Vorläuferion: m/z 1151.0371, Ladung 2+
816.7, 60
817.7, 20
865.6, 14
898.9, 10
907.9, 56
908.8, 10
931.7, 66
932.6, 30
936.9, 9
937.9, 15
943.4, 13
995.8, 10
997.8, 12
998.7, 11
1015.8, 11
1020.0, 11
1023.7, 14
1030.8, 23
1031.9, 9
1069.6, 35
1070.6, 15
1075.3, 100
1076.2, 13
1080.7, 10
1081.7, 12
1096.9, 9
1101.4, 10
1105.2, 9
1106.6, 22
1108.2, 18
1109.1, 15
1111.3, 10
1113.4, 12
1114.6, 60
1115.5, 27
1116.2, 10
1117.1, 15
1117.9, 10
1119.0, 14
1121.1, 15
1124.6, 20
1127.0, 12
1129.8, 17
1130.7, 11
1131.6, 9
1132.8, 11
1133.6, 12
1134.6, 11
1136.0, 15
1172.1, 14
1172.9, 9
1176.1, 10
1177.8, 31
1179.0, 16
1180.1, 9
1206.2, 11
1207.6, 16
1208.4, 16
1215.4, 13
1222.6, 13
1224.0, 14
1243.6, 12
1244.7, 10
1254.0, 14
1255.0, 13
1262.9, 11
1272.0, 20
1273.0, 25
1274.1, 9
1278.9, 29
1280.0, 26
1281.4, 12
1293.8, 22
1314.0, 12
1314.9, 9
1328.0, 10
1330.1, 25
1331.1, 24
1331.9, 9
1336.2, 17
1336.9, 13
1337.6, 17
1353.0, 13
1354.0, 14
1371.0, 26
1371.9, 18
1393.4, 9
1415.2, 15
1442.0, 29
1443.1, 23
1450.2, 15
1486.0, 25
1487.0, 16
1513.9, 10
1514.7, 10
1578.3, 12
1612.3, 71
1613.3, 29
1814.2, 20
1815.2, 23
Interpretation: VDDSAPFQYTFVDPTAGVESR, 0.90
Molecular formula: C102H149N25O36
Theoretical neutral mass: 2300.0597 Da
Mass error: -0.0 ppm
Annotated peaks:
816.7 → y8
931.7 → y9
1030.8 → y10
1177.8 → y11
1278.9 → y12
1442.0 → y13
1814.2 → y16
907.9 → y16^2
1023.7 → b9
1371.0 → b12
1486.0 → b13
995.8 → a9
817.7 → y8 M+1
932.6 → y9 M+1
1031.9 → y10 M+1
1179.0 → y11 M+1
1280.0 → y12 M+1
1371.9 → b12 M+1
1443.1 → y13 M+1
1487.0 → b13 M+1
1815.2 → y16 M+1

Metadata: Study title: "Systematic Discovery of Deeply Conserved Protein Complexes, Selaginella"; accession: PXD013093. The sample comes from Selaginella moellendorffii. Recorded for this sample: run type: fraction series; material: green tissue; extract: native protein extract, size exclusion chromatography; fraction: SEC fraction 23. Cleaved with trypsin. Spectra were acquired on Orbitrap Fusion Lumos. Fragment m/z values are accurate only to about 0.5.